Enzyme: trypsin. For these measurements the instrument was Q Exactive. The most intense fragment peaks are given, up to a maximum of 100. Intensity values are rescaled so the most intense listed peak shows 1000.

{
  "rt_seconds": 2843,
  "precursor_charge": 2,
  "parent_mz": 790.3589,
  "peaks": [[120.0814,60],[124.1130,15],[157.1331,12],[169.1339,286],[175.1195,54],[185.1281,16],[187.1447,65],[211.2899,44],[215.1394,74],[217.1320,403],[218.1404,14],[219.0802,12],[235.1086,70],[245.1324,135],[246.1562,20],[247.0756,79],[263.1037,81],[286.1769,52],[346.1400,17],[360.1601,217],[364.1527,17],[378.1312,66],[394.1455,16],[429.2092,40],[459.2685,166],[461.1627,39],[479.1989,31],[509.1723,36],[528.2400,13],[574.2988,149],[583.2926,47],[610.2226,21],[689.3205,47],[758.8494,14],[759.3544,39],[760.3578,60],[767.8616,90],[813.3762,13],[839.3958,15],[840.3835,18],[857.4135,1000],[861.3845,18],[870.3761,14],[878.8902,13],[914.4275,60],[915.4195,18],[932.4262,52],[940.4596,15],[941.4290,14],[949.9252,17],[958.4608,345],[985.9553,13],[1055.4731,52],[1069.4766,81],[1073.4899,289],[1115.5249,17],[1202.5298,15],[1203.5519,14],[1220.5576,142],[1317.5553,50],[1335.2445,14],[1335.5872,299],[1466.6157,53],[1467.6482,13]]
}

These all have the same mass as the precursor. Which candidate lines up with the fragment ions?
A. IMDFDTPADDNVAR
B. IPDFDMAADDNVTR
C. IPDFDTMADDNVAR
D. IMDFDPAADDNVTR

Choose A, IMDFDTPADDNVAR. The matched b and y ions number 15 for A, 3 for B, 7 for C and 9 for D.

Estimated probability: 99%
Annotated peaks: 120.0814 is imm. F, 175.1195 is y1, 219.0802 is internal-MD-28, 235.1086 is internal-DF-28, 245.1324 is b2, 246.1562 is y2, 247.0756 is internal-MD, 263.1037 is internal-DF, 346.1400 is internal-FDT-18, 360.1601 is b3, 364.1527 is internal-FDT, 378.1312 is internal-DFD, 394.1455 is internal-MDF, 429.2092 is y8^2+, 459.2685 is y4, 509.1723 is internal-MDFD, 528.2400 is y10-18^2+, 574.2988 is y5, 689.3205 is y6, 760.3578 is y7, 839.3958 is y8-18, 840.3835 is y8-17, 857.4135 is y8, 940.4596 is y9-18, 941.4290 is y9-17, 958.4608 is y9, 1055.4731 is y10-18, 1073.4899 is y10, 1220.5576 is y11, 1335.5872 is y12, 1466.6157 is y13